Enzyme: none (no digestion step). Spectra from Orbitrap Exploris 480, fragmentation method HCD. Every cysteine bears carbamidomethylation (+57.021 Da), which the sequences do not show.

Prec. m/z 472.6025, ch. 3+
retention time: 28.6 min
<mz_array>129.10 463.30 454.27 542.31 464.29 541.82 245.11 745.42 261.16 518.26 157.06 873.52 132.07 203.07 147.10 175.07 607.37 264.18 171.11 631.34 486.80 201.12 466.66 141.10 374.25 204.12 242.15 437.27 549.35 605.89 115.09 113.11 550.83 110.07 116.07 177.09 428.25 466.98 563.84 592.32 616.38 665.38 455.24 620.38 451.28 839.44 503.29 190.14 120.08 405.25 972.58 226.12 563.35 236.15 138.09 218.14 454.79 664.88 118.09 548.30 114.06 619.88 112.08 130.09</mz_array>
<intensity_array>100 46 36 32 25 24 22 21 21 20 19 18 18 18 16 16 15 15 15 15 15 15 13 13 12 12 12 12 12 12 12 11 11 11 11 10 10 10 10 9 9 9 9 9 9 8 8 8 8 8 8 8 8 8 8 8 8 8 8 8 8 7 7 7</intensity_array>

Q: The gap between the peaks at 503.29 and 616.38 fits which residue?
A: They sit 113.09 apart, and that matches leucine or isoleucine (L/I) (residue mass 113.08).

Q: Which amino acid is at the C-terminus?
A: A (alanine).

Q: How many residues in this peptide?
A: 12 amino acid residues.

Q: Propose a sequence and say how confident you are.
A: SDIQVKELEKRA, probability 0.99

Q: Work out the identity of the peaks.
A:
y3	374.25
y4	503.29
y5	616.38
y6	745.42
y7	873.52
y7++	437.27
y8	972.58
y8++	486.80
y9++	550.83
y10++	607.37
y10+++	405.25
y11++	664.88
b2	203.07
y7-H2O++	428.25
y9-H2O++	541.82
y9-NH3++	542.31
a2	175.07
y11++ isotope	665.38